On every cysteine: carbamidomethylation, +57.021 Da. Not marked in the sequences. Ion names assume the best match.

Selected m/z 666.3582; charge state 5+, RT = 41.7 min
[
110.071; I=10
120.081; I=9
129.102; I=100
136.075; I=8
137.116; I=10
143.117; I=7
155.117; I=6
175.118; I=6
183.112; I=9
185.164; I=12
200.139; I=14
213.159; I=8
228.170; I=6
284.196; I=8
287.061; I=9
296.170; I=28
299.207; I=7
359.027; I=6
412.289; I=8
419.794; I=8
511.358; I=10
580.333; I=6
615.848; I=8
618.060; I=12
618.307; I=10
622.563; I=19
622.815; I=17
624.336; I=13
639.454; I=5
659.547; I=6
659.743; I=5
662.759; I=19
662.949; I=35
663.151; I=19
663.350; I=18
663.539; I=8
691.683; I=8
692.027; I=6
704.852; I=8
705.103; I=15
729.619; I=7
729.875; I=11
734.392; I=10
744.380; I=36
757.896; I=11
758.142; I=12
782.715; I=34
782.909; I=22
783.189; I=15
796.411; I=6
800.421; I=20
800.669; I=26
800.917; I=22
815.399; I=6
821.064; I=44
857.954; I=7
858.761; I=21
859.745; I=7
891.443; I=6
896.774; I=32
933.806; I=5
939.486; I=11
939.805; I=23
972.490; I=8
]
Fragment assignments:
821.06 → y(22)³⁺
744.38 → y(20)³⁺
782.72 → y(21)³⁺
896.77 → y(24)³⁺
296.17 → y(4)²⁺
800.92 → y(14)-NH3²⁺
858.76 → y(23)³⁺
800.42 → y(14)-H2O²⁺
662.76 → precursor-NH3⁵⁺
200.14 → b(2)
624.34 → y(16)³⁺
185.16 → int VI-CO
110.07 → imm H
511.36 → b(5)
183.11 → b(2)-NH3
972.49 → y(26)³⁺
213.16 → int VI
412.29 → b(4)
136.08 → imm Y
615.85 → y(11)²⁺
284.20 → int AVI
691.68 → y(18)³⁺
857.95 → y(15)²⁺
299.21 → b(3)
228.17 → int VK
175.12 → y(1)
580.33 → y(10)²⁺
639.45 → b(6)
ID: KAVIVKNIDDGTSDRPYSHALVAGIDRYPR as its M+1 isotope (probable, 90%)
Modified residues: none | Elemental formula: C146H236N44O45 | Monoisotopic mass: 3325.7531 Da | Protein match: Large ribosomal subunit protein eL27 (RPL27, P61353) | Position in protein: 22-51 | Taxon: Homo sapiens | Measured neutral mass: 3326.755 Da (M+1 peak)

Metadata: Sample origin: Homo sapiens. For digestion, trypsin was used. The fragments were produced by HCD.